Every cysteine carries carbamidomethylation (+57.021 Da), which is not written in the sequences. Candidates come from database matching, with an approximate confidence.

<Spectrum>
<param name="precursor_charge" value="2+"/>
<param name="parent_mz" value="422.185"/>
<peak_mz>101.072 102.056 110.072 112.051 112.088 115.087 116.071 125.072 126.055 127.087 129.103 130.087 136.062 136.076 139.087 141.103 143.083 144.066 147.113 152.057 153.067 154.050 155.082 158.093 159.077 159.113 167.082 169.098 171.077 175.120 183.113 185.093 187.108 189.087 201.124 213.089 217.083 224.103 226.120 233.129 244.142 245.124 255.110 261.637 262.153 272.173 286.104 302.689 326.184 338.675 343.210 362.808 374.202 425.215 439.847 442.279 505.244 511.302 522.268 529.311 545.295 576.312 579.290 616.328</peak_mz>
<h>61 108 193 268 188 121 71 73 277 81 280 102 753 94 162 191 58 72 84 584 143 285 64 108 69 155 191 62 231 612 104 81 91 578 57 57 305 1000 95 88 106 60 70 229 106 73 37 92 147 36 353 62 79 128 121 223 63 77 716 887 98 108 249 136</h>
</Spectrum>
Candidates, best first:
1. SESVVS[Phospho]R (strong, 85%)
2. SES[Phospho]VVSR (very weak, 15%)
Mods: phosphorylation on S6; Molecular formula: C30H55N10O16P; Calculated monoisotopic mass: 842.3535 Da; Intensity explained: 28%
Peak labels (best match):
102.056: immonium E
112.088: immonium R-NH3
158.093: y1-NH3+
175.120: y1+
189.087: a2+
217.083: b2+
244.142: y2-H3PO4+
286.104: b3-H2O+
343.210: y3-H3PO4+
442.279: y4-H3PO4+
529.311: y5-H3PO4+

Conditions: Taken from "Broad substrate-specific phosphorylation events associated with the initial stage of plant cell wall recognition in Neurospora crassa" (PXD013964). In terms of species, the sample is from Neurospora crassa. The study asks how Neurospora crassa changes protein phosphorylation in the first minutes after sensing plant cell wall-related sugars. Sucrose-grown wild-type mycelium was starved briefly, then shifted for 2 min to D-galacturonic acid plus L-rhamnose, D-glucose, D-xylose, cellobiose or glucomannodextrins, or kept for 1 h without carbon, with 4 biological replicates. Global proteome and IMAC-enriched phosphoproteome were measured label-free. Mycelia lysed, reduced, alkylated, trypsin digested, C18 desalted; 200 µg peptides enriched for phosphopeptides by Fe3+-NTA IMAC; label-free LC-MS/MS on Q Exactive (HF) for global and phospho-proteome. Recorded for this sample: strain: FGSC 2489; genotype: wild type; medium: Vogel's salts, pre-grown on 2% sucrose; treatment: D-glucose; dose: 2 mM; time: 2 minute; extract: IMAC phosphopeptide enrichment.